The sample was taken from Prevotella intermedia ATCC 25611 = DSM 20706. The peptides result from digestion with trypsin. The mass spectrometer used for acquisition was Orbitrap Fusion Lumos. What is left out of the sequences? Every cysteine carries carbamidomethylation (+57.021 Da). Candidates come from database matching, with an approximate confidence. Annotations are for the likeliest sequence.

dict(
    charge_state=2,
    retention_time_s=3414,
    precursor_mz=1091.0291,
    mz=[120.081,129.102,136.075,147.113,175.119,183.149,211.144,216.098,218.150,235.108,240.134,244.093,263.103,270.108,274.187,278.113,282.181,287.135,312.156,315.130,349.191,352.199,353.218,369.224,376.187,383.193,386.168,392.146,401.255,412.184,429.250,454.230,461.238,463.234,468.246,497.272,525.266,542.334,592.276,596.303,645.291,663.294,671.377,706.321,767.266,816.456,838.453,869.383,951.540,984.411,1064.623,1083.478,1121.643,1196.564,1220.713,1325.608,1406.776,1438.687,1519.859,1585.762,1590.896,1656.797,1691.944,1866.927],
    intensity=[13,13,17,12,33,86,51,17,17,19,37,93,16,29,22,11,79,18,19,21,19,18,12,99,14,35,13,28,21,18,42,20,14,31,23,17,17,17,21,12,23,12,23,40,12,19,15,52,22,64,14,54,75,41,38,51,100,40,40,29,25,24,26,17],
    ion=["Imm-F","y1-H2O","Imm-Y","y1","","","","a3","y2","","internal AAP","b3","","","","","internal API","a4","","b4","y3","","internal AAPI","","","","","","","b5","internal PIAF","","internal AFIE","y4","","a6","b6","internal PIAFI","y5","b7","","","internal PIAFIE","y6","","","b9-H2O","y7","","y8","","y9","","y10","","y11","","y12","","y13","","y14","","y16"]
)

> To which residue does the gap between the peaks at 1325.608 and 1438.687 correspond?
A gap of 113.079 fits leucine or isoleucine (L/I), residue mass 113.084.

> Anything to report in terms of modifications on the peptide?
None.

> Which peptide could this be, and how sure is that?
#1 GDAAPIAFIELVDYNENMAK: 99%
Likely interfering peptide: DFEVTALGEVGLLNNQIPPR, charge 2, m/z 1091.58; its peaks: y1 175.119, b2 263.103, y3 369.224, b3 392.146, b6 663.294, y8 951.540, y9 1064.623, y10 1121.643, y11 1220.713, y13 1406.776, y14 1519.859, y15 1590.896, y16 1691.944